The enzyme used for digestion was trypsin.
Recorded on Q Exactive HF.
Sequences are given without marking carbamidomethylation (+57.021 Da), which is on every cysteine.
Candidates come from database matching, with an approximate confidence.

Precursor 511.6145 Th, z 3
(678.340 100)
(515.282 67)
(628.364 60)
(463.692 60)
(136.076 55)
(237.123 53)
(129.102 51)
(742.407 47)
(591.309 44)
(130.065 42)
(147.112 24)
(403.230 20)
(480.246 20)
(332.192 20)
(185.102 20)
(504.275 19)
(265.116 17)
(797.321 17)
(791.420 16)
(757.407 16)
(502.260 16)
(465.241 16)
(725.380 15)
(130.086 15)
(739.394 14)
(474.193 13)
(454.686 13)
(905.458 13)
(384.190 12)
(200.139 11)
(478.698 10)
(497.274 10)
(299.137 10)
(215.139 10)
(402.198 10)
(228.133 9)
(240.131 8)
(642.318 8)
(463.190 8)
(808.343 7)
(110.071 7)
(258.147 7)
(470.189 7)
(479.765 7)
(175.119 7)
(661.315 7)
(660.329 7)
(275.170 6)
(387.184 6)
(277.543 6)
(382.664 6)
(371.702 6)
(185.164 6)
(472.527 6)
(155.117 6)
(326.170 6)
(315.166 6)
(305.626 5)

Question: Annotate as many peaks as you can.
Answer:
129.10  y1-H2O
130.09  y1-NH3
147.11  y1
200.14  internal IN-CO
228.13  internal IN
258.15  b5++
275.17  y2
315.17  y3-NH3
332.19  y3
371.70  b7++
384.19  b4-H2O
387.18  internal TGDI
402.20  b4
403.23  y4
497.27  b5-H2O
504.28  y5
515.28  b5
591.31  y6
628.36  b6
660.33  y7-H2O
661.32  y7-NH3
678.34  y7
725.38  b7-NH3
742.41  b7
791.42  y8
905.46  y9

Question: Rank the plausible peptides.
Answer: KTGDIINISSTAGQK, firm

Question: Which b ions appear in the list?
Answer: b4, b5, b6 and b7.

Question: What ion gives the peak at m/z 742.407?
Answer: m/z 742.407 is due to b7, that is, the first 7 residues (KTGDIIN), charge 1+.

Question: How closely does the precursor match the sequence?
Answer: The deviation from the calculated m/z of 511.6141 is +0.7 ppm.